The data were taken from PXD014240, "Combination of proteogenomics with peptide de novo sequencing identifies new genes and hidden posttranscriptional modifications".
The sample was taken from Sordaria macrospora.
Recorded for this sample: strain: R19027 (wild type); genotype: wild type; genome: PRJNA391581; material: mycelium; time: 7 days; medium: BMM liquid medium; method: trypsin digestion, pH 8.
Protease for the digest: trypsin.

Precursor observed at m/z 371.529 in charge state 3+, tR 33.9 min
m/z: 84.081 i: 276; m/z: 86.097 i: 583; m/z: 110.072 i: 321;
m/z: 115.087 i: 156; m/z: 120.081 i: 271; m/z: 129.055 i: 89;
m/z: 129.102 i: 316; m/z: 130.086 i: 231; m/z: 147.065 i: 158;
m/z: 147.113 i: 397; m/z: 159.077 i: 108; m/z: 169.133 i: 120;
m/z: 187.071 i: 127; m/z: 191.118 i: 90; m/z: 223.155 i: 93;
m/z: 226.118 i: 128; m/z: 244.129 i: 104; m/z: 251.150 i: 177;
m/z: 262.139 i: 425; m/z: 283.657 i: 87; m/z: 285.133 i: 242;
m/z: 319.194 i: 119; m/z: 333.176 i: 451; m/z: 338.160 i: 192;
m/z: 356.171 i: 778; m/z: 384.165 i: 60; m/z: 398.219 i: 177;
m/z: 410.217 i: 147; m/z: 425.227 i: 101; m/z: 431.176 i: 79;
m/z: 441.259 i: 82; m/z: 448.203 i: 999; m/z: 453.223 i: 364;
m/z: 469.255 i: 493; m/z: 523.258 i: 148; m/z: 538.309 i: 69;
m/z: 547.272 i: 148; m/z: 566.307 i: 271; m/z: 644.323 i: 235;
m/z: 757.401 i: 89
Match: AFHLPVDADK
Estimated probability: 99%
Share of listed intensity explained: 83%
Organism: Sordaria macrospora
Precursor neutral mass: 1111.565 Da
Assigned peaks:
m/z: 84.081 i: 276 label: imm(K-NH3); m/z: 86.097 i: 583 label: imm(L/I); m/z: 110.072 i: 321 label: imm(H);
m/z: 115.087 i: 156 label: ?; m/z: 120.081 i: 271 label: imm(F); m/z: 129.055 i: 89 label: ?;
m/z: 129.102 i: 316 label: y1-H2O; m/z: 130.086 i: 231 label: y1-NH3; m/z: 147.065 i: 158 label: ?;
m/z: 147.113 i: 397 label: y1; m/z: 159.077 i: 108 label: internal DA-CO; m/z: 169.133 i: 120 label: ?;
m/z: 187.071 i: 127 label: internal DA; m/z: 191.118 i: 90 label: a2; m/z: 223.155 i: 93 label: internal HL-CO;
m/z: 226.118 i: 128 label: ?; m/z: 244.129 i: 104 label: y2-H2O; m/z: 251.150 i: 177 label: internal HL;
m/z: 262.139 i: 425 label: y2; m/z: 283.657 i: 87 label: b5++; m/z: 285.133 i: 242 label: internal FH;
m/z: 319.194 i: 119 label: ?; m/z: 333.176 i: 451 label: y3; m/z: 338.160 i: 192 label: b3-H2O;
m/z: 356.171 i: 778 label: b3; m/z: 384.165 i: 60 label: ?; m/z: 398.219 i: 177 label: internal FHL;
m/z: 410.217 i: 147 label: ?; m/z: 425.227 i: 101 label: ?; m/z: 431.176 i: 79 label: y4-NH3;
m/z: 441.259 i: 82 label: a4; m/z: 448.203 i: 999 label: y4; m/z: 453.223 i: 364 label: ?;
m/z: 469.255 i: 493 label: b4; m/z: 523.258 i: 148 label: ?; m/z: 538.309 i: 69 label: a5;
m/z: 547.272 i: 148 label: y5; m/z: 566.307 i: 271 label: b5; m/z: 644.323 i: 235 label: y6;
m/z: 757.401 i: 89 label: y7